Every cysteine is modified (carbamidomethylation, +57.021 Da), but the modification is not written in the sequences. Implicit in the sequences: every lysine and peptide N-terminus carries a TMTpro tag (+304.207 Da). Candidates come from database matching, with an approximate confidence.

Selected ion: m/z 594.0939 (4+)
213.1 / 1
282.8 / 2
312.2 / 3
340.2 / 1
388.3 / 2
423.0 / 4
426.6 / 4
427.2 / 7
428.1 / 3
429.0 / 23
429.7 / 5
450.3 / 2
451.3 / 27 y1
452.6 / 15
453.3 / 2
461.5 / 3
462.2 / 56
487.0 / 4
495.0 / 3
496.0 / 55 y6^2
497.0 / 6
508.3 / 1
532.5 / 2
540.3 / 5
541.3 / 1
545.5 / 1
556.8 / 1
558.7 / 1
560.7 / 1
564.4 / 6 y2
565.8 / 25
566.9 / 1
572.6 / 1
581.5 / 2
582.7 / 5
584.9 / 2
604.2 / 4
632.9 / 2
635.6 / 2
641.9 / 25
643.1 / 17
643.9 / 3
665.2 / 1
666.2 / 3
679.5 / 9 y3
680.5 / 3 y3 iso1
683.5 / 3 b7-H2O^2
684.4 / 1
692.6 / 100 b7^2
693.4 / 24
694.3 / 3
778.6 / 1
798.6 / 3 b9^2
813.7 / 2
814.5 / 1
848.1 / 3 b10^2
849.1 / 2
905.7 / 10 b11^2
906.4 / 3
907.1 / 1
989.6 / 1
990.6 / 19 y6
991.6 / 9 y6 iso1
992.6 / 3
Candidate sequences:
1) VEGDM[Oxidation]KVPDVDIK | firm, 99%
Mods: oxidation on M5; Chemical formula: C86[13C]21H180N18[15N]6O32S; Precursor mass error: +0.9 ppm; Intensity explained: 46%; Source protein: Neuroblast differentiation-associated protein AHNAK (AHNAK, Q09666)

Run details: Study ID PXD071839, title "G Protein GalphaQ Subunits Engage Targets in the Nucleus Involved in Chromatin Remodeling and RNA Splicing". Sample origin: Homo sapiens. Digestion: trypsin. Fragment spectra were generated by CID and measured on Orbitrap Fusion. Fragment tolerance: 0.5 m/z.